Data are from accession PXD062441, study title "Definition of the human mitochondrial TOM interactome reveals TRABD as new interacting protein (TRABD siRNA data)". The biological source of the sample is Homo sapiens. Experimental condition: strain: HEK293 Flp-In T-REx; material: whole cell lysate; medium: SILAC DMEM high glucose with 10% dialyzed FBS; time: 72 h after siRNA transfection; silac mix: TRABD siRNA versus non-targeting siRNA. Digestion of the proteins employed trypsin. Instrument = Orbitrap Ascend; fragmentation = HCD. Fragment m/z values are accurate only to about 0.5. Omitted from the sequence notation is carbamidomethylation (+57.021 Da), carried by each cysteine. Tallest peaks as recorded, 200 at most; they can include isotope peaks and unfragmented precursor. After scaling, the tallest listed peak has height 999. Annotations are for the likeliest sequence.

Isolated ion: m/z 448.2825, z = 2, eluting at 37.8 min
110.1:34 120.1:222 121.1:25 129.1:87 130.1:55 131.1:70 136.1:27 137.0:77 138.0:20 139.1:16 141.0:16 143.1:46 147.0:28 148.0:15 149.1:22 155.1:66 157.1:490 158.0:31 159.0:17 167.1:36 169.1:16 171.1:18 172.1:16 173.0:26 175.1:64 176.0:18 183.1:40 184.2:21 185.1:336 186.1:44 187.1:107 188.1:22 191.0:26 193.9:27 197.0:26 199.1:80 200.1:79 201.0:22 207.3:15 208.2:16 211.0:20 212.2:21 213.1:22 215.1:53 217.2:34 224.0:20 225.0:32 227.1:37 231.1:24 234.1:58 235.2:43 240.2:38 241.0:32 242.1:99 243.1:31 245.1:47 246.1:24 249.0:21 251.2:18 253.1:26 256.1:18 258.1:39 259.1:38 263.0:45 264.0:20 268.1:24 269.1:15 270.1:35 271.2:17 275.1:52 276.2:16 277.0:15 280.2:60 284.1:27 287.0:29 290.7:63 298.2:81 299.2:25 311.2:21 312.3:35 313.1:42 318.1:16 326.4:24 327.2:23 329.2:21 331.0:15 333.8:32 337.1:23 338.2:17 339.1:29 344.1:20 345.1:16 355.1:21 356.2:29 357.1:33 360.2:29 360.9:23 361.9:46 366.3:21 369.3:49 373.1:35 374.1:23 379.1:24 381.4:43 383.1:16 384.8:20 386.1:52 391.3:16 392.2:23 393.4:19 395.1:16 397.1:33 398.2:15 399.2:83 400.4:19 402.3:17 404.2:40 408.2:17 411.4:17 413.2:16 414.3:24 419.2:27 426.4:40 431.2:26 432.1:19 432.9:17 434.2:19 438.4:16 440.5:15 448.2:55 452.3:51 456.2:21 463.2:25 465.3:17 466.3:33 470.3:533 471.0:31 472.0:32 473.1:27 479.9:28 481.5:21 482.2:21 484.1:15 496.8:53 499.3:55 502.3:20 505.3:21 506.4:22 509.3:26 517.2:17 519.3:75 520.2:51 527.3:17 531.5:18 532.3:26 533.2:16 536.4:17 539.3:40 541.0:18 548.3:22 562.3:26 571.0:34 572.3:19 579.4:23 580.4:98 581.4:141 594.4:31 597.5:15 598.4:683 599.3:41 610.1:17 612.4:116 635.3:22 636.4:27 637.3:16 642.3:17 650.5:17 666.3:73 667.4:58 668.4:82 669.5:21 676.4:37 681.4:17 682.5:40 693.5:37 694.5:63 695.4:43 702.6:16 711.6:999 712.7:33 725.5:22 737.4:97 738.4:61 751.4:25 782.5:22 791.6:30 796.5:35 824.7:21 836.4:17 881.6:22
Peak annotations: y3 = 399.2 | y4 = 470.3 | y5 = 598.4 | y6 = 711.6 | y4-H2O = 452.3 | a2 = 157.1 | y1 or b2 = 185.1 | y2 or b3 = 298.2 | b6-H2O or y5-H2O = 580.4 | b6-NH3 or y5-NH3 = 581.4 | y3 isotope = 400.4 | y5 isotope = 599.3 | y6 isotope = 712.7
Peptide candidates:
1. AILQATLR[Label:13C(6)15N(4)] (firm, 99%)
PTMs: a heavy SILAC label on R8
Chemical formula: C33[13C]6H72N8[15N]4O11
Monoisotopic mass: 894.5526 Da
Precursor mass error: -2.4 ppm
Explained intensity: 37%
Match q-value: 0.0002
From protein: Aminoacyl tRNA synthase complex-interacting multifunctional protein 1 (AIMP1, Q12904)
Measured neutral mass: 894.550 Da